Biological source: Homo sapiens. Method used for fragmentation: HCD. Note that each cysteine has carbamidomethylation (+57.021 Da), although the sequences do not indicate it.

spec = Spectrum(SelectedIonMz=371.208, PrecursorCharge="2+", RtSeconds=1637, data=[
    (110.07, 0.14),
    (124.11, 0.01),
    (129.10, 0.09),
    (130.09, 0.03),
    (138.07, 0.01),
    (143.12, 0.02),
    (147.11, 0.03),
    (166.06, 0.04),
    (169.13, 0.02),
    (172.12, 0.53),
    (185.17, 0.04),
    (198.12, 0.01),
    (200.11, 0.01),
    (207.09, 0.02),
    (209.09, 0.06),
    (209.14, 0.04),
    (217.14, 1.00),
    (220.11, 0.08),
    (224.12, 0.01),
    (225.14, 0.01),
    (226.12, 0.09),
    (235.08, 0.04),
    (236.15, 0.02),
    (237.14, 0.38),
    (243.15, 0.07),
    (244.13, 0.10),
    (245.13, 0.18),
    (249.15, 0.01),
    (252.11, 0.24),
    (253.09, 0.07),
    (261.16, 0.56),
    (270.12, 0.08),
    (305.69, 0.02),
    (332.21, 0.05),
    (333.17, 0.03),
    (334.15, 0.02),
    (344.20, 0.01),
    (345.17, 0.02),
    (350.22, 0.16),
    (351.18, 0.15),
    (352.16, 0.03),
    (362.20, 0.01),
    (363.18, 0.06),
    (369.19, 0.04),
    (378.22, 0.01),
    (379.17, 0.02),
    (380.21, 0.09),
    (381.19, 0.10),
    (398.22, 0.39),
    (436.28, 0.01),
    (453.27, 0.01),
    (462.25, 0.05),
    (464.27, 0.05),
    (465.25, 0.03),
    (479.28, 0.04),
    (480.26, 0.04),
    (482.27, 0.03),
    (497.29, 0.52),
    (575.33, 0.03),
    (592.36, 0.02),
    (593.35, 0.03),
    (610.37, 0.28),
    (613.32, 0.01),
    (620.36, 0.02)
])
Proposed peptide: MLVHNK
Conf.: 0.99
Intensity explained: 74%; Backbone bonds with an ion: 5 of 5; Species: Homo sapiens; Precursor neutral mass: 740.401 Da; Residues whose order the peaks leave open: none
Explained peaks:
- y1, 147.11
- y2, 261.16
- y3, 398.22
- y4, 497.29
- y4++, 249.15
- y5, 610.37
- y5++, 305.69
- b2, 245.13
- b3, 344.20
- y1-H2O, 129.10
- y1-NH3, 130.09
- y2-H2O, 243.15
- y2-NH3, 244.13
- y3-H2O, 380.21
- y3-NH3, 381.19
- y4-H2O, 479.28
- y4-NH3, 480.26
- y5-NH3, 593.35
- a2, 217.14
- internal VH-CO, 209.14
- internal HN-CO, 224.12
- internal VH, 237.14
- internal HN, 252.11
- internal LVH, 350.22
- internal VHN, 351.18
- internal LVHN, 464.27
- immonium H, 110.07